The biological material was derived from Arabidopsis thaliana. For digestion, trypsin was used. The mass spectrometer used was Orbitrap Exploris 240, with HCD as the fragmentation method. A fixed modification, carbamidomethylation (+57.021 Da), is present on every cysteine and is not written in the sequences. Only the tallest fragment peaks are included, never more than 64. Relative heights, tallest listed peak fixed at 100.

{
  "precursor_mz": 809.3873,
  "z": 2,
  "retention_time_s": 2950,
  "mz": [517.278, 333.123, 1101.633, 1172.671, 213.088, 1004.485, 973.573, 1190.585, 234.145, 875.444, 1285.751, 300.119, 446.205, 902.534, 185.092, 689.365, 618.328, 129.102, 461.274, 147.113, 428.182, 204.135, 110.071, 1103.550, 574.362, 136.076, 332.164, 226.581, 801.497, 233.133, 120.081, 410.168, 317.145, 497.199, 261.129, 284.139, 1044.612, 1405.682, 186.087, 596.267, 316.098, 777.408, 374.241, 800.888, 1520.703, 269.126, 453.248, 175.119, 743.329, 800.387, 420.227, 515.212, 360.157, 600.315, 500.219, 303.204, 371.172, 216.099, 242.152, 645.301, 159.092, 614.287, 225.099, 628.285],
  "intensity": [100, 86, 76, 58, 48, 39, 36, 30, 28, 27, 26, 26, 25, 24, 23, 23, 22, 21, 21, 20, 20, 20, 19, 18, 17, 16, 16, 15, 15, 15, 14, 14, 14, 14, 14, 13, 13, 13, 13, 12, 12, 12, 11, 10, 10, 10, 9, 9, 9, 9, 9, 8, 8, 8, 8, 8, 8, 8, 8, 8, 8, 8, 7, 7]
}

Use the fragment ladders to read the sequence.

Precursor neutral mass is 1616.760 Da (m/z 809.3873, charge state 2+).

y series, read from the C-terminus, beginning at water plus a proton (19.018):
y1 147.113: +128.095 = K
y2 234.145: +87.032 = S
y3 420.227: +186.082 = W
y4 517.278: +97.051 = P
y5 618.328: +101.050 = T
y6 689.365: +71.037 = A
y7 875.444: +186.079 = W
y8 1004.485: +129.041 = E
y9 1103.550: +99.065 = V
y10 1190.585: +87.035 = S
y12 1405.682: +215.097 = possibly N + T, or Q + S (order not shown)
y13 1520.703: +115.021 = D
The gap from the last y ion to the whole peptide (MH+) is 97.06, which corresponds to P

Beginning at a proton (1.007), read the b ions from the N-terminus:
b2 213.088: +212.081 = possibly D + P (order not shown)
b3 300.119: +87.031 = S
b4 428.182: +128.063 = Q
b5 515.212: +87.030 = S
b6 614.287: +99.075 = V
b7 743.329: +129.042 = E

Assigned peptide PDSQSVEWATPWSK, theoretical mass 1616.747 Da.

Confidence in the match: 99%
Fragment assignments: 129.102 = y1-H2O | 147.113 = y1 | 159.092 = immonium W | 185.092 = a2 | 213.088 = b2 | 216.099 = internal SQ | 234.145 = y2 | 284.139 = internal PW | 300.119 = b3 | 371.172 = internal PWS | 410.168 = b4-H2O | 420.227 = y3 | 428.182 = b4 | 497.199 = b5-H2O | 515.212 = b5 | 517.278 = y4 | 596.267 = b6-H2O | 600.315 = y5-H2O | 614.287 = b6 | 618.328 = y5 | 689.365 = y6 | 743.329 = b7 | 800.387 = parent-H2O 2+ | 800.888 = parent-H2O 2+ iso1 | 875.444 = y7 | 1004.485 = y8 | 1103.550 = y9 | 1190.585 = y10 | 1405.682 = y12 | 1520.703 = y13